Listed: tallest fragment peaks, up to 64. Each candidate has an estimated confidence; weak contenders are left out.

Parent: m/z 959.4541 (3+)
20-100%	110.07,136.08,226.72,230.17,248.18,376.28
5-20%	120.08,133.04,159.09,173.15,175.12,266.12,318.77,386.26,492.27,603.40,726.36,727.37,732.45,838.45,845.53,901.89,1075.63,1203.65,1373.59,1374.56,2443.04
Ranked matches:
  (tmt)-FDFSWC(cam)DADYHQETLENLK(tmt) (very strong)
Calculated mass: 2875.3529 Da
Mass error: -4.3 ppm
Bond coverage: 9 of 18
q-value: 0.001
Precursor neutral mass: 2875.340 Da
Residues the ladder does not order: F1-D2, F3-S4, W5-D9, Y10-H11, E13-T14, N17-L18
Fragment assignments: 110.07 is imm. H; 120.08 is imm. F; 133.04 is imm. C(cam); 136.08 is imm. Y; 159.09 is imm. W; 230.17 is cleaved tag; 266.12 is internal-HQ; 376.28 is y1; 492.27 is b2; 603.40 is y3; 726.36 is b4; 732.45 is y4; 845.53 is y5; 1075.63 is y7; 1203.65 is y8; 1373.59 is b9

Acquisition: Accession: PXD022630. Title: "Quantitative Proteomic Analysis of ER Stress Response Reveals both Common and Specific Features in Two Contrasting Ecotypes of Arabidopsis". The analysed material came from Arabidopsis thaliana. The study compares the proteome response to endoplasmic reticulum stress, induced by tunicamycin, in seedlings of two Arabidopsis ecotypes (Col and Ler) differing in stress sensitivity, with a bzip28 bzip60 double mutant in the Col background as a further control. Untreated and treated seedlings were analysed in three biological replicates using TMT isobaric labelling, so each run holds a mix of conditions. Recorded for this sample: material: whole seedlings. The peptides come from proteins digested with trypsin. Run on Q Exactive, fragmented with HCD.